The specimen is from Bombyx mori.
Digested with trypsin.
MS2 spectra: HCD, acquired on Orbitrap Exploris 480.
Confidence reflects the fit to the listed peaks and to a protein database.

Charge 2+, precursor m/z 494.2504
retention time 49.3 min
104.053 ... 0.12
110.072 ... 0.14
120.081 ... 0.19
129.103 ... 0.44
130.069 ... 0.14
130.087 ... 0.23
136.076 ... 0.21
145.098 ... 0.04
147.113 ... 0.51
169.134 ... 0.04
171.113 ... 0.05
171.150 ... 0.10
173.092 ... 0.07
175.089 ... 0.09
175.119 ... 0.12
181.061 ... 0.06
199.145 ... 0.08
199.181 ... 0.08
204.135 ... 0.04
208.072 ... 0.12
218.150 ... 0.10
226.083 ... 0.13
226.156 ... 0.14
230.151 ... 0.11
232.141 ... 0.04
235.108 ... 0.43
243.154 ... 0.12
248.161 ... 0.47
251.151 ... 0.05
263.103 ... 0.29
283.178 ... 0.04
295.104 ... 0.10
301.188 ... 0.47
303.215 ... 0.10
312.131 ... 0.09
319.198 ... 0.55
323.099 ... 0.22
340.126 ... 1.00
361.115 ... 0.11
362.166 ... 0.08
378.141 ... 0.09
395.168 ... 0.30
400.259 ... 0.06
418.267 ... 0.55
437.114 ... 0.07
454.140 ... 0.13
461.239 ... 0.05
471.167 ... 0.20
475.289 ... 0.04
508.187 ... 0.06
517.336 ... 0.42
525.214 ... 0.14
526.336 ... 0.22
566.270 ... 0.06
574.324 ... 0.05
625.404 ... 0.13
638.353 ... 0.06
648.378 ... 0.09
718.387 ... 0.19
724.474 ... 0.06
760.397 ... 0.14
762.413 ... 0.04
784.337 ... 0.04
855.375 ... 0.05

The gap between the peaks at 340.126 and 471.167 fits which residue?
The peaks are 131.041 apart, matching methionine (M) with residue mass 131.040.

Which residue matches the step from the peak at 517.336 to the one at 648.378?
Measured gap 131.042 versus residue mass 131.040: a match to methionine (M).

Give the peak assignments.
- y1, 147.11
- y2, 248.16
- y3, 319.20
- y4, 418.27
- y5, 517.34
- y6, 648.38
- y7, 762.41
- b2, 226.08
- b3, 340.13
- b4, 471.17
- y1-H2O, 129.10
- y1-NH3, 130.09
- y2-H2O, 230.15
- y3-H2O, 301.19
- y4-H2O, 400.26
- b2-H2O, 208.07
- b3-NH3, 323.10
- b4-NH3, 454.14
- a3, 312.13
- int(AT-CO), 145.10
- int(VA), 171.11
- int(VV-CO), 171.15
- int(AT), 173.09
- int(VV), 199.15
- Imm-M, 104.05

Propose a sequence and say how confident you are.
1) [Gln->pyro-Glu]-QNNMVVATK (prob. 0.99)

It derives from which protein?
Sex-specific storage-protein 1 (SP1, P09179), residues 320 to 328; the same sequence is also encoded elsewhere (other genes: 1).